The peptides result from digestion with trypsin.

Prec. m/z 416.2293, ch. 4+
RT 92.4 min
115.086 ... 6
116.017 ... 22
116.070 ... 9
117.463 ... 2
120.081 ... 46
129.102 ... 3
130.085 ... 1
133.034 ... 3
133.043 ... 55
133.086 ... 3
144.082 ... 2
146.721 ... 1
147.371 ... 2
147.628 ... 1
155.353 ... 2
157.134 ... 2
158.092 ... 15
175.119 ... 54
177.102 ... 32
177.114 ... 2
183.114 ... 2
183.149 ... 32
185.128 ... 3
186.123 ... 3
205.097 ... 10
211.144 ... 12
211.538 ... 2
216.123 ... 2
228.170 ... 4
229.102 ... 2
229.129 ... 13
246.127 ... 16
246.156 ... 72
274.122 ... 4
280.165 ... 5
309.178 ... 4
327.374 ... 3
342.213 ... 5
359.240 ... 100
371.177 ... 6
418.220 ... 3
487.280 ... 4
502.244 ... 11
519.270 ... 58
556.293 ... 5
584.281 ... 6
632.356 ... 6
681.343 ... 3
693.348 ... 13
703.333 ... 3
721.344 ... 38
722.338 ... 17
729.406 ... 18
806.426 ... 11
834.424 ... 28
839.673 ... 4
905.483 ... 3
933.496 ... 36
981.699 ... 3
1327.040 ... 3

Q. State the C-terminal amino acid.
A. Arginine (R).

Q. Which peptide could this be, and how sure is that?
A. GFELHHIVPLC[Carbamidomethyl]LAR
Estimated confidence: confident
Next best: -

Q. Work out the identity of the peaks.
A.
y3: 359.240
y2: 246.156
y4: 519.270
C(cam) immonium: 133.043
y1: 175.119
F immonium: 120.081
b6: 721.344
b8: 933.496
a2: 177.102
internal PL-CO: 183.149
b7: 834.424
y6: 729.406
internal LC[Carbamidomethyl]-CO: 246.127
y1-NH3: 158.092
y2-NH3: 229.129
a6: 693.348
internal PL: 211.144
y4-NH3: 502.244
a7: 806.426
b2: 205.097
internal PLC[Carbamidomethyl]: 371.177
b5: 584.281
y5: 632.356
y3-NH3: 342.213
internal HHIV: 487.280
internal LC[Carbamidomethyl]: 274.122
b6-H2O: 703.333
internal LA: 185.128
internal LA-CO: 157.134

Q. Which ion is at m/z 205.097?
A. m/z 205.097 is assigned as b2, that is, the first 2 residues (GF), charge 1+.

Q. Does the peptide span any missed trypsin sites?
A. No missed cleavages.

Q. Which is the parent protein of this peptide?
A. Type IIS restriction enzyme R protein (MBOIIR) (mboIIM, A0A377IP59, Helicobacter pylori), residues 546 to 559; the same sequence is also encoded elsewhere (other genes: 17).

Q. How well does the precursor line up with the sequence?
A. Calculated m/z 416.2291 implies an error of +0.6 ppm.